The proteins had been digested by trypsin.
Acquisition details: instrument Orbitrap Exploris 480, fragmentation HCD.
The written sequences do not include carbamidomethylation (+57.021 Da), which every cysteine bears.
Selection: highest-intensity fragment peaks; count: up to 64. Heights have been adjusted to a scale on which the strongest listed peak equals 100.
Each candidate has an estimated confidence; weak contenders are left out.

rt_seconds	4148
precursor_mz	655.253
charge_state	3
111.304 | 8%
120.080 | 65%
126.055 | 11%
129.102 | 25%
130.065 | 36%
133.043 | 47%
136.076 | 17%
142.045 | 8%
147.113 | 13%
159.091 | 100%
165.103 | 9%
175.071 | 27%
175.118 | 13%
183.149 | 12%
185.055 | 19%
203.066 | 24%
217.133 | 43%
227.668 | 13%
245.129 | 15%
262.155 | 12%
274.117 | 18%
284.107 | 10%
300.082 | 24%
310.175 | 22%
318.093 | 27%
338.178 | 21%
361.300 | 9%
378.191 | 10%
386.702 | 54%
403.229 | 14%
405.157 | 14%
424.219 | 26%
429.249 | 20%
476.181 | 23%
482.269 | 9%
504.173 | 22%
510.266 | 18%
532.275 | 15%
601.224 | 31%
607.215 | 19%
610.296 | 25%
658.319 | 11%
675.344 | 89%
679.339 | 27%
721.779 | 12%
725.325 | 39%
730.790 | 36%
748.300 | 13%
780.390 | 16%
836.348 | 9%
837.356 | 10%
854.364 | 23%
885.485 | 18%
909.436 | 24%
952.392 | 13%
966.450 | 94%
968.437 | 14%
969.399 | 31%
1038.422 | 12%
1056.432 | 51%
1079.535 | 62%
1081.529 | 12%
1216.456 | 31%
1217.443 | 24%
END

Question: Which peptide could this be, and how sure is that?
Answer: DSDWPFCSDEDWNYK
Est. probability: 0.99

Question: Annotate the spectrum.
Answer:
m/z 147.113: y_1
m/z 310.175: y_2
m/z 424.219: y_3
m/z 610.296: y_4
m/z 725.325: y_5
m/z 854.364: y_6
m/z 969.399: y_7
m/z 1056.432: y_8
m/z 1216.456: y_9
m/z 730.790: y_11^2+
m/z 203.066: b_2
m/z 318.093: b_3
m/z 504.173: b_4
m/z 601.224: b_5
m/z 748.300: b_6
m/z 129.102: y_1-H2O
m/z 836.348: y_6-H2O
m/z 1038.422: y_8-H2O
m/z 721.779: y_11-H2O^2+
m/z 185.055: b_2-H2O
m/z 300.082: b_3-H2O
m/z 175.071: a_2
m/z 476.181: a_4
m/z 217.133: int PF-CO
m/z 245.129: int PF
m/z 405.157: int PFC
m/z 607.215: int PFCSD
m/z 120.080: F immonium
m/z 133.043: C(cam) immonium
m/z 136.076: Y immonium
m/z 159.091: W immonium
m/z 837.356: y_6-H2O isotope

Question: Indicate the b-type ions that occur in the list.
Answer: b2, b3, b4, b5 and b6.